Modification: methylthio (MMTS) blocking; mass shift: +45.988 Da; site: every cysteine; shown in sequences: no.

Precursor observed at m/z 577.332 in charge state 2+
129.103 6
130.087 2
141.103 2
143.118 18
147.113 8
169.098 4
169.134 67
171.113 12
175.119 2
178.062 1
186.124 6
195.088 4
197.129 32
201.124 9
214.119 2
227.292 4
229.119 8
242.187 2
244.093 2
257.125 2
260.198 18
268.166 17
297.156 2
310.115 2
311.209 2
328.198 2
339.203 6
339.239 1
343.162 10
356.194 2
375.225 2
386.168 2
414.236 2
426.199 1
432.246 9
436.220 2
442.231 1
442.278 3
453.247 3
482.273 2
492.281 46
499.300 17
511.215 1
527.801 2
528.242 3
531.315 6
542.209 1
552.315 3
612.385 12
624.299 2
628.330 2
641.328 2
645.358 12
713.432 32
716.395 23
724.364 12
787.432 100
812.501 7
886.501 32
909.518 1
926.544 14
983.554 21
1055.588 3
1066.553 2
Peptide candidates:
1) VAPVAANVGDLK | confident
Modifications: none
Calculated monoisotopic mass: 1152.6503 Da
Share of listed intensity explained: 76%
Cleavages seen: 11 of 11
Residues the ladder does not order: none
Fragment assignments:
129.103,y_1-H2O
130.087,y_1-NH3
141.103,int(AP-CO)
143.118,a_2
147.113,y_1
169.098,int(AP)
169.134,int(PV-CO)
171.113,b_2
186.124,int(NV-CO)
197.129,int(PV)
201.124,int(DL-CO)
214.119,int(NV)
229.119,int(DL)
242.187,y_2-H2O
257.125,int(AAN)
260.198,y_2
268.166,b_3
339.203,int(APVA)
356.194,int(VAAN)
375.225,y_3
386.168,int(NVGD)
414.236,y_4-H2O
432.246,y_4
453.247,int(PVAAN)
492.281,y_10^2+
527.801,y_11^2+
531.315,y_5
552.315,int(PVAANV)
628.330,y_6-NH3
645.358,y_6
716.395,y_7
787.432,y_8
886.501,y_9
983.554,y_10

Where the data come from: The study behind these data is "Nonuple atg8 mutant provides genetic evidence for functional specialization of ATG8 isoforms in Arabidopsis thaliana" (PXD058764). Sample: Arabidopsis thaliana. The sample: strain: Col-0; material: seedlings, 7-day-old; extract: streptavidin pull-down of biotinylated proteins, on-bead trypsin digest. enzyme=trypsin. Precursors were fragmented using HCD; instrument: Orbitrap Exploris 480.